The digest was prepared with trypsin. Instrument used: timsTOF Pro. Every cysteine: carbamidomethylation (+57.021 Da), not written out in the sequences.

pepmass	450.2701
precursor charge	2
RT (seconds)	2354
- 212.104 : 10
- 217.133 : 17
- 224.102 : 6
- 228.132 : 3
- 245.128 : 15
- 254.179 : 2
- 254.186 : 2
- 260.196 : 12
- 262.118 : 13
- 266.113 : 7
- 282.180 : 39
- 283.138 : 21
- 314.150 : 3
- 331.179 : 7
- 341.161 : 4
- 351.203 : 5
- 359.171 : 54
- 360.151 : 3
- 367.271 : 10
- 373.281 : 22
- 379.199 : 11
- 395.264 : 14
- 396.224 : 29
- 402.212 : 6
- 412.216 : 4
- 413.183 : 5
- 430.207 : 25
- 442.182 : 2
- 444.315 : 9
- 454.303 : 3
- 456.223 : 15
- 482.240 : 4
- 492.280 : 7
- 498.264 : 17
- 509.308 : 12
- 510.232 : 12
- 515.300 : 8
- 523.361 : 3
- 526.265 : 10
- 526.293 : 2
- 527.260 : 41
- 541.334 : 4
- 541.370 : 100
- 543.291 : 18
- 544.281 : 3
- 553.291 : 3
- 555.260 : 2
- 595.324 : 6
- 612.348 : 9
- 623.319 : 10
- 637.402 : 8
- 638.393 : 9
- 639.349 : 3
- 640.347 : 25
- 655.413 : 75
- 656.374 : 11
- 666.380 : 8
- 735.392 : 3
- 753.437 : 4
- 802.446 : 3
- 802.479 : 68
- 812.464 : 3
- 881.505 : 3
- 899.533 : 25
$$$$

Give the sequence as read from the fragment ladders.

The precursor sits at m/z 450.2701 with charge 2+, so the neutral mass is 898.526 Da.

y series, reading in from the C-terminus, initial value water plus a proton (19.018):
y2 260.196: +241.178 = a gap consistent with K + L/I
y3 373.281: +113.085 = L/I
y4 444.315: +71.034 = A
y5 541.370: +97.055 = P
y6 655.413: +114.043 = N
y7 802.479: +147.066 = F
Whole peptide (MH+) minus the last y ion: 97.05 = P

b series (read from the N-terminus; start 1.007, a proton):
b2 245.128: +244.121 = a gap consistent with F + P, or L/I + M
b3 359.171: +114.043 = N
b4 456.223: +97.052 = P
b5 527.260: +71.037 = A
b6 640.347: +113.087 = L/I
Mass difference, last b ion to MH+ minus H2O: 241.18 = a gap consistent with K + L/I

What the steps support is PFNPAL[241.178]; they leave the rest open. Read L as L or I.

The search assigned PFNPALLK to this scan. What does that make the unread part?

241.178 = LK (calculated 241.179)
Total: 898.528 Da calculated, 898.526 Da from the precursor.

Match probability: 0.99
Peak annotations: 212.104 (int. NP), 217.133 (a2), 245.128 (b2), 260.196 (y2), 262.118 (int. FN), 282.180 (int. PAL), 283.138 (int. NPA), 331.179 (a3), 341.161 (b3-H2O), 359.171 (b3), 373.281 (y3), 395.264 (int. PALL), 396.224 (int. NPAL), 430.207 (int. FNPA), 444.315 (y4), 456.223 (b4), 510.232 (b5-NH3), 527.260 (b5), 541.370 (y5), 612.348 (a6), 623.319 (b6-NH3), 640.347 (b6), 655.413 (y6), 802.479 (y7), 899.533 (precursor)